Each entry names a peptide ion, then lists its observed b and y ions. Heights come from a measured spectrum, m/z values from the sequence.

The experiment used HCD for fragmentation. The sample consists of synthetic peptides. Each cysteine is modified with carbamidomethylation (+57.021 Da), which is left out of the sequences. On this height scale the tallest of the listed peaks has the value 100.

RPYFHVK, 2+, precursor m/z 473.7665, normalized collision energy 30
> [147.113,38] [y1]
> [246.181,30] [y2]
> [254.161,2] [b2]
> [351.180,100] [b5++]
> [383.240,5] [y3]
> [395.716,3] [y6++]
> [400.714,16] [b6++]
> [417.224,3] [b3]
> [530.309,2] [y4]
> [564.293,39] [b4]
> [693.372,2] [y5]
> [701.352,91] [b5]
> [790.425,9] [y6]
> [800.420,34] [b6]

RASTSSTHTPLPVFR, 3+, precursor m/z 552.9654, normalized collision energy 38
> [158.092,3] [b3++]
> [175.119,19] [y1]
> [259.658,4] [y4++]
> [322.187,3] [y2]
> [414.702,15] [b8++]
> [416.225,2] [b4]
> [421.256,2] [y3]
> [465.225,17] [b9++]
> [503.257,5] [b5]
> [513.752,2] [b10++]
> [518.309,45] [y4]
> [570.294,2] [b11++]
> [590.289,10] [b6]
> [631.393,9] [y5]
> [691.337,62] [b7]
> [728.445,100] [y6]
> [828.396,4] [b8]
> [829.493,14] [y7]
> [966.552,2] [y8]

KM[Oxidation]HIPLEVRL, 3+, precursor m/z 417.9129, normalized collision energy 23
> [207.102,2] [b3++]
> [263.644,6] [b4++]
> [312.170,7] [b5++]
> [363.729,100] [y6++]
> [368.712,7] [b6++]
> [387.271,8] [y3]
> [413.197,35] [b3]
> [420.271,4] [y7++]
> [433.234,3] [b7++]
> [516.314,28] [y4]
> [526.281,36] [b4]
> [562.318,2] [y9++]
> [629.398,17] [y5]
> [726.451,41] [y6]

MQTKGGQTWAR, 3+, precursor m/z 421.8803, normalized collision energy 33
> [175.119,25] [y1]
> [246.156,24] [y2]
> [260.106,10] [b2]
> [267.145,1] [y4++]
> [361.154,2] [b3]
> [432.235,32] [y3]
> [452.243,24] [y8++]
> [502.767,15] [y9++]
> [533.283,33] [y4]
> [566.797,2] [y10++]
> [661.342,6] [y5]
> [718.363,16] [y6]
> [731.350,2] [b7]
> [775.385,100] [y7]
> [903.480,14] [y8]
> [1004.527,2] [y9]